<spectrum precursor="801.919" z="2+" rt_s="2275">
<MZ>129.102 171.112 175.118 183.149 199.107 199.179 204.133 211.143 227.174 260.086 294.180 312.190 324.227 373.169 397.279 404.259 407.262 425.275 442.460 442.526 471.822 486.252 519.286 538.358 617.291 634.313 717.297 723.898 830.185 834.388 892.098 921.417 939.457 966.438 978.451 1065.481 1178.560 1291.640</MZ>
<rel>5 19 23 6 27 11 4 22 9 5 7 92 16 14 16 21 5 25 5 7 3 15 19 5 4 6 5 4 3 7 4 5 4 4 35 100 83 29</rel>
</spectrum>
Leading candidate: TPLIISGSAEDDTKR
Confidence in the match: 0.99
Modified residues: none; Monoisotopic mass: 1601.8261 Da; Cleavages seen: 11 of 14; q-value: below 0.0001; Neutral mass: 1601.823 Da
Fragment assignments:
mz,ion
175.118,y1+
404.259,y3+
519.286,y4+
634.313,y5+
834.388,y7+
921.417,y8+
978.451,y9+
1065.481,y10+
1178.560,y11+
1291.640,y12+
199.107,b2+
312.190,b3+
425.275,b4+
538.358,b5+
617.291,y5-NH3+
294.180,b3-H2O+
407.262,b4-H2O+
171.112,a2+
397.279,a4+
183.149,PL-CO internal
199.179,LI-CO internal
211.143,PL internal
227.174,LI internal
324.227,PLI internal

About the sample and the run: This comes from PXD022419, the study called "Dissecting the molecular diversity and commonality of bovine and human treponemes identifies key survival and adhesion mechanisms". Sample conditions: material: cell pellet. Protein cleavage by trypsin. The mass spectrometer was Q Exactive.